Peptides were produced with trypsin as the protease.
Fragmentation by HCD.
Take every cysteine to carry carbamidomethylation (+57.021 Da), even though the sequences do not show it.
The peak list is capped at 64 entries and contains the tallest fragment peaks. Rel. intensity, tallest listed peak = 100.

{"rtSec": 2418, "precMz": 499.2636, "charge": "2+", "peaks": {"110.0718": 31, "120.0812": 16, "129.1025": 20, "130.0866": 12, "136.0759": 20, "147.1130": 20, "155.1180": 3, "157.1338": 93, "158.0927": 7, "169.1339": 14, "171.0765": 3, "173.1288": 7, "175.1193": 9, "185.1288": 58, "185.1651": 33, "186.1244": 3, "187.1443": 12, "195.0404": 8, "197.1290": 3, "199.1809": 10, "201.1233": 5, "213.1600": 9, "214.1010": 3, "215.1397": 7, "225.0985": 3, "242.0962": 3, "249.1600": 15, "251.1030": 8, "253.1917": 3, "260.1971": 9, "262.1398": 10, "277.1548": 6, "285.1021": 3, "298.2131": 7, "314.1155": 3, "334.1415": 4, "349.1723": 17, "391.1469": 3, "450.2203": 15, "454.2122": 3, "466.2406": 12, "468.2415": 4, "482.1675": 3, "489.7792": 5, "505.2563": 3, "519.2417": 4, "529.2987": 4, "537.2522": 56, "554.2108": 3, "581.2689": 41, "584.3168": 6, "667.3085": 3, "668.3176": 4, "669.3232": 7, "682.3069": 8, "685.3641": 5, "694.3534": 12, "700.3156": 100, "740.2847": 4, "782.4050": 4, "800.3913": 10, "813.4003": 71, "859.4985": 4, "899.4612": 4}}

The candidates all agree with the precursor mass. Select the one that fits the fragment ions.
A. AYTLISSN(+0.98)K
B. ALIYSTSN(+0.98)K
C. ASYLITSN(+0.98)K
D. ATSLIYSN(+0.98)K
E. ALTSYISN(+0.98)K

The answer is B, ALIYSTSN(+0.98)K.

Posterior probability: 99%
Peak labels: y1-H2O+ (129.1025), y1-NH3+ (130.0866), immonium Y (136.0759), y1+ (147.1130), a2+ (157.1338), b2+ (185.1288), internal-IY-CO (249.1600), internal-YS (251.1030), y2+ (262.1398), internal-IY (277.1548), b3+ (298.2131), y3+ (349.1723), internal-STSN(+0.98) (391.1469), y4+ (450.2203), y5-H2O+ (519.2417), y5+ (537.2522), y6-H2O+ (682.3069), y6+ (700.3156), y7+ (813.4003)